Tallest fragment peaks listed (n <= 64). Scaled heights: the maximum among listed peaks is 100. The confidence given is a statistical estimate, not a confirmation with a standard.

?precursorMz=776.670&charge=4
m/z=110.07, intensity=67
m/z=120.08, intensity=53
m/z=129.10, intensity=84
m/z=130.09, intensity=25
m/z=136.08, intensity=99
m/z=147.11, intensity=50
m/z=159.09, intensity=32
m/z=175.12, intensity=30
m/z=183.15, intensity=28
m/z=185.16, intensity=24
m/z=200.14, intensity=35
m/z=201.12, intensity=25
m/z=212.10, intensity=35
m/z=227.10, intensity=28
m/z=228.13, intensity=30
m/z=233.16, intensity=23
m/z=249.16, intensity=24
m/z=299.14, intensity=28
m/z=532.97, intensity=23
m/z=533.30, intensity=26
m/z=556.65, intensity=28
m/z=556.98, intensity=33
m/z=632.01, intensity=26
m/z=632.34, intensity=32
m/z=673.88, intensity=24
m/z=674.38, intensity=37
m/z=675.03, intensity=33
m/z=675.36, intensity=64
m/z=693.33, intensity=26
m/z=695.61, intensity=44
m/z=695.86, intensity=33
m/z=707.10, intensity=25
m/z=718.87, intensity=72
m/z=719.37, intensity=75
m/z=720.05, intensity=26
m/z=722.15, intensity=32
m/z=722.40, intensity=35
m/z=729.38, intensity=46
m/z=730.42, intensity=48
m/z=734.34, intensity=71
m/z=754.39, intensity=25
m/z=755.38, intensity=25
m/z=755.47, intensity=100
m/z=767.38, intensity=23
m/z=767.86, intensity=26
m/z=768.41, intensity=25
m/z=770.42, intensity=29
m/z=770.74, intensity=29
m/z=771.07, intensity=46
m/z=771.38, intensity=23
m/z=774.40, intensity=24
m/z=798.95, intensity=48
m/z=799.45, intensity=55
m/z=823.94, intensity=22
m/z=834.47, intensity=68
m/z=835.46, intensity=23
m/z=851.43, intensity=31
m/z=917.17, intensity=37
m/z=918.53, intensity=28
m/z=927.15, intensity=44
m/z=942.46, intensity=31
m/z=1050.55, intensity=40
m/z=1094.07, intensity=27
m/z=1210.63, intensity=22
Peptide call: FAHHIIAGRLMVIHAPEEYYPILDGLK
Confidence: 0.90
PTMs: none; Share of listed intensity explained: 56%; Cleavages seen: 10 of 26; Stretches of unproven order: F1-A2, H3-V12, P16-E17, P21-L26
Fragment matches: 110.07 (imm H); 120.08 (imm F); 129.10 (y_1-H2O); 130.09 (y_1-NH3); 136.08 (imm Y); 147.11 (y_1); 532.97 (b_14+++); 533.30 (b_14+++ isotope); 556.65 (b_15+++); 556.98 (b_15+++ isotope); 632.01 (b_17+++); 632.34 (b_17+++ isotope); 673.88 (b_12++); 674.38 (b_12++ isotope); 675.03 (b_18+++); 675.36 (b_18+++ isotope); 718.87 (y_12++); 719.37 (y_12++ isotope); 722.15 (y_25++++); 722.40 (y_25++++ isotope); 729.38 (b_19+++); 730.42 (b_13++); 754.39 (y_13++); 755.47 (y_7); 798.95 (b_14++); 799.45 (b_14++ isotope); 834.47 (b_15++); 918.53 (y_8); 1210.63 (y_10)

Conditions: The sample: run type: standard. Fragmentation type: HCD. The peptides are synthetic standards.